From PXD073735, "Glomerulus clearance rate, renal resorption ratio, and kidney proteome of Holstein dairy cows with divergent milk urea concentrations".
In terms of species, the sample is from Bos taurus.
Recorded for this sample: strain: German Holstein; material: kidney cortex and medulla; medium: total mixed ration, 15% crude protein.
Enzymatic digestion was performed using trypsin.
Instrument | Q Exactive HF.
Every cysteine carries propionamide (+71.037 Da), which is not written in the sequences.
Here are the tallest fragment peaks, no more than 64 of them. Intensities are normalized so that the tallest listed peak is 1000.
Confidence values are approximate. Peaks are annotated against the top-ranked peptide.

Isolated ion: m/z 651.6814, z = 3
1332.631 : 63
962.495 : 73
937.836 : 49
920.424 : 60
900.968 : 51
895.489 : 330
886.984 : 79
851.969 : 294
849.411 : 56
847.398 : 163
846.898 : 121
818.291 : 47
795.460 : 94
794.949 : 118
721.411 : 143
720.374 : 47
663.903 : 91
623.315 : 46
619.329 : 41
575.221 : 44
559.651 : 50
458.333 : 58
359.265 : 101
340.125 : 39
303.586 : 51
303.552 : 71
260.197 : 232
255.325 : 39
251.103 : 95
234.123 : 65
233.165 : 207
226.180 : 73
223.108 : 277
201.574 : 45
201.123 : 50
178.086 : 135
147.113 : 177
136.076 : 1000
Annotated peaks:
  147.113 y1 +K
  260.197 y2 +L
  359.265 y3 +V
  458.333 y4 +V
  663.903 y11^2+
  721.411 y12^2+ +D
  794.949 y13^2+ +F
  851.969 y14^2+ +N
  895.489 y15^2+ +S
  251.103 b2 +YS
  223.108 a2
  136.076 imm(Y)
Proposed peptide: YSNFDILRDELEVVLK
P(correct): 0.99
Modified residues: none | Molecular formula: C89H141N21O28 | Monoisotopic mass: 1952.0255 Da | Error: -1.6 ppm | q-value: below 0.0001 | Protein: Neprilysin (MME, E1BPL8) | Location: 104-119 | Taxon: Bos taurus | Measured neutral mass: 1952.022 Da | Residues whose order the peaks leave open: I6-E12